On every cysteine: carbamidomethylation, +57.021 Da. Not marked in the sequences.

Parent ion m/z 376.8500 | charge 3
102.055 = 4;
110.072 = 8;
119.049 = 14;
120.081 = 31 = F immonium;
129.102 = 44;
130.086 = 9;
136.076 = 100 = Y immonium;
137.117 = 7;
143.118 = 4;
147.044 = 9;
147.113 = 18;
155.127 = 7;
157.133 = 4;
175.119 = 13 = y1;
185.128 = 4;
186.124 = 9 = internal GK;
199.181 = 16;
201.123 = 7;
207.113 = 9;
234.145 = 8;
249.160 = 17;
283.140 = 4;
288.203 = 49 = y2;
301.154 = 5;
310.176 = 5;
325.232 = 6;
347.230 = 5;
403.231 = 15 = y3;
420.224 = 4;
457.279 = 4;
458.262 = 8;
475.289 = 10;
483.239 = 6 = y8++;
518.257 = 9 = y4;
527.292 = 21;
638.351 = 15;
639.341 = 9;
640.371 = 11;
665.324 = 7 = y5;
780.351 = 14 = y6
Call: YGKDFN(+0.98)DIR
Est. probability: 0.99
Formula: C50H73N13O17 | Theoretical neutral mass: 1127.5247 Da | Share of listed intensity explained: 46% | Cleavages seen: 7 of 8 | Precursor neutral mass: 1127.528 Da

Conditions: The sample was sourced from Homo sapiens. The sample: material: prostate tissue, formalin-fixed paraffin-embedded; method: Super-SILAC spike-in standard, SAX fractionation, Q Exactive; extract: whole cell protein extract, FASP digest. The protein sample was treated with trypsin for digestion. Fragmentation mode: HCD.